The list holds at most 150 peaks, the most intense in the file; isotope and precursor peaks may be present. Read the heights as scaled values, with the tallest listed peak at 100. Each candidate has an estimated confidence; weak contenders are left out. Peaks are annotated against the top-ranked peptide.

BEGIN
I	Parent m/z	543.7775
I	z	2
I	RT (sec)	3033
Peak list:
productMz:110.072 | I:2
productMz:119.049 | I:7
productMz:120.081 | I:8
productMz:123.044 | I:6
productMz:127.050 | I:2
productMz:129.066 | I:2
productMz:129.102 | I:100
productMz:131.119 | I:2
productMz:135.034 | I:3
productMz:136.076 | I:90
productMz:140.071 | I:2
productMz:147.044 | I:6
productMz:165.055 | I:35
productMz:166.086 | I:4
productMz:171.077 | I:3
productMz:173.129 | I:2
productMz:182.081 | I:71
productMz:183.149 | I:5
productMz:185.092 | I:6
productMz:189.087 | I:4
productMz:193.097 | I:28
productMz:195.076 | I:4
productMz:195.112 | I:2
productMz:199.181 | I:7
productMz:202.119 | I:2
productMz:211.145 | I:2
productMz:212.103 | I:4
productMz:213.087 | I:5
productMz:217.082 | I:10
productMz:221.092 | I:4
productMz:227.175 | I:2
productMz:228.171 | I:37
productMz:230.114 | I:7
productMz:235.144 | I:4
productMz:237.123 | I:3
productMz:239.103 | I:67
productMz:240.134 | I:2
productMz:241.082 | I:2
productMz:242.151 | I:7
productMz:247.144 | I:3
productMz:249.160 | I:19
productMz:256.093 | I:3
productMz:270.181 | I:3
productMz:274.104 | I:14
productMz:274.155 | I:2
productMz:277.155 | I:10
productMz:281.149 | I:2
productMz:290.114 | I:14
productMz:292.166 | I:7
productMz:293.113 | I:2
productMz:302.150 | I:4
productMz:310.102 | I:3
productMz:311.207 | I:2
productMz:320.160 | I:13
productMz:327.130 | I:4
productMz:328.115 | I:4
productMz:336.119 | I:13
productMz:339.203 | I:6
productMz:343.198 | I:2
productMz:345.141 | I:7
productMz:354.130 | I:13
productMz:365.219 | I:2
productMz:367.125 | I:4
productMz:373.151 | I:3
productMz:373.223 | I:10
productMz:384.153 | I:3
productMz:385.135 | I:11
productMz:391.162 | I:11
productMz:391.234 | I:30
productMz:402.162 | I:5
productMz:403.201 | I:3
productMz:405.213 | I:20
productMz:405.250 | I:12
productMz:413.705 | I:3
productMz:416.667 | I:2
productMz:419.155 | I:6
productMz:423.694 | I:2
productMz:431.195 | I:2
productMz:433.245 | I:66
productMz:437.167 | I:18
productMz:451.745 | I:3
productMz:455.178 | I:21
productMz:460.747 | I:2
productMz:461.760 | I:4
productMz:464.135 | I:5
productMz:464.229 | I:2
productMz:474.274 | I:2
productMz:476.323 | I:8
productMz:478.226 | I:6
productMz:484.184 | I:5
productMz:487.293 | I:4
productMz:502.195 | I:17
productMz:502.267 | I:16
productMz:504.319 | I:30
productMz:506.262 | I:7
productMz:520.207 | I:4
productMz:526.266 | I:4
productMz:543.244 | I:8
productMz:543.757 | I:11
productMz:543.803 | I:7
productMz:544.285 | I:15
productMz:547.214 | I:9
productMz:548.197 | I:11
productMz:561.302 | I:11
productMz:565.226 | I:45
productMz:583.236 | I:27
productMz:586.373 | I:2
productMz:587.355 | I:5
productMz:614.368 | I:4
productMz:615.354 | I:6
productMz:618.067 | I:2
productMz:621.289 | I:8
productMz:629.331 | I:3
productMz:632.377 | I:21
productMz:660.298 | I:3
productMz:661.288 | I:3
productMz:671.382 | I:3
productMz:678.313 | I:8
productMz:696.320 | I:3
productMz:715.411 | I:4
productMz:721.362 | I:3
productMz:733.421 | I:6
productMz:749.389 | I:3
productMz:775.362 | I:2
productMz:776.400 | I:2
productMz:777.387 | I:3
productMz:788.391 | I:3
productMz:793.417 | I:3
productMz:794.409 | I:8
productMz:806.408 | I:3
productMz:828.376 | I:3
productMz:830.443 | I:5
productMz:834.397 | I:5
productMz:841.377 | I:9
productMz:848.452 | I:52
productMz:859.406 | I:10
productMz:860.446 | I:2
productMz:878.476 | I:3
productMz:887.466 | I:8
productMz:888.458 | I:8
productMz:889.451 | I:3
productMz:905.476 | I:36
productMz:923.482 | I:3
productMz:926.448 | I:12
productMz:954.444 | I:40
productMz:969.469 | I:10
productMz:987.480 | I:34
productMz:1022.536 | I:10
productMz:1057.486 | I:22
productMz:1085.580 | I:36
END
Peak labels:
182.08,y1 +Y
239.10,y2 +G
354.13,y3 +D
455.18,y4 +T
583.24,y5 +Q
696.32,y6 +I
987.48,y8 +KY
228.17,b2 +VK
391.23,b3 +Y
504.32,b4 +I
632.38,b5 +Q
733.42,b6 +T
848.45,b7 +D
905.48,b8 +G
221.09,y2-H2O
336.12,y3-H2O
437.17,y4-H2O
565.23,y5-H2O
678.31,y6-H2O
841.38,y7-H2O
969.47,y8-H2O
211.15,b2-NH3
373.22,b3-H2O
487.29,b4-NH3
614.37,b5-H2O
615.35,b5-NH3
715.41,b6-H2O
830.44,b7-H2O
887.47,b8-H2O
476.32,a4
189.09,TD-CO internal
202.12,QT-CO internal
212.10,QT-H2O internal
217.08,TD internal
230.11,QT internal
242.15,IQ internal
249.16,YI-CO internal
256.09,TDG-H2O internal
274.10,TDG internal
277.16,YI internal
292.17,KY internal
327.13,QTD-H2O internal
343.20,IQT internal
345.14,QTD internal
402.16,QTDG internal
405.21,YIQ internal
405.25,KYI internal
506.26,YIQT internal
136.08,imm Y
Proposed peptide: VKYIQTDGY (prob. 99%)
Modifications: none
Formula: C50H75N11O16
Monoisotopic mass: 1085.5393 Da
Explained intensity: 52%
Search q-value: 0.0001
From protein: Serine/threonine-protein kinase Kist (UHMK1, Q8TAS1)
Taxon: Homo sapiens
Precursor neutral mass: 1085.540 Da
Stretches of unproven order: none

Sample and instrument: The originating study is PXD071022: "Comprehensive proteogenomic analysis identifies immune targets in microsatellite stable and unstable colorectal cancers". Material from Homo sapiens was analysed. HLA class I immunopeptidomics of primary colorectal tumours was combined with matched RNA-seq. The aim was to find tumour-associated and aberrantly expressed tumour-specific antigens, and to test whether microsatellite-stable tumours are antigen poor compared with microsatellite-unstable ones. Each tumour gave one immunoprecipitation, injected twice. The sample: material: primary tumor tissue (colon); clinical group: colorectal adenocarcinoma; extract: HLA class I peptides (W6/32 immunoprecipitation). The analysis was done without digesting the sample with a protease. Source instrument: Orbitrap Ascend.